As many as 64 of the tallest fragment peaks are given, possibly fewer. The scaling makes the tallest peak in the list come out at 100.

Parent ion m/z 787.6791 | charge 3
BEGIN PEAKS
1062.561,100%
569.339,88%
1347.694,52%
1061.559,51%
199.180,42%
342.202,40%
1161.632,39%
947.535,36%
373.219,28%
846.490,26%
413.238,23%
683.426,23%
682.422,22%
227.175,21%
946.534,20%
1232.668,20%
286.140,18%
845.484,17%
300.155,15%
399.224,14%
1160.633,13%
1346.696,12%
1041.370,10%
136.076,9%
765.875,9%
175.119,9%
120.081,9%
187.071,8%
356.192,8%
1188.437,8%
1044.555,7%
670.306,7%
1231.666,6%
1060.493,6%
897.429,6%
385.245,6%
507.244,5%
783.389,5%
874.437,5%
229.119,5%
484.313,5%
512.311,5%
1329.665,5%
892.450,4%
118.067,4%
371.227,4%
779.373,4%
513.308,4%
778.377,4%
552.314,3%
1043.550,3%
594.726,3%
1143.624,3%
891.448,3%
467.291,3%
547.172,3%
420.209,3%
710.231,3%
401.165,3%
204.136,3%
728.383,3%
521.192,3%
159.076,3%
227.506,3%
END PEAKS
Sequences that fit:
1. C[+39.9949]HEHYTTEFLYNLYSSEGK (35%)
2. anything else (65%)
Observed mass: 2360.015 Da
Fragment ions:
120.08: immonium F
136.08: immonium Y
204.14: y2
420.21: y4
507.24: y5
521.19: b8^2
547.17: b4
594.73: b9^2
670.31: y6
710.23: b5
783.39: y7
897.43: y8
1041.37: b8
1060.49: y9
1188.44: b9

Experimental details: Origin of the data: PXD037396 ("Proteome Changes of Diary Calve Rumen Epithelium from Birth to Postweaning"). Organism(s): Bos taurus. Sample details: strain: Holstein; material: rumen epithelium. The enzyme used for digestion was trypsin. Recorded with HCD fragmentation (instrument: Q Exactive HF).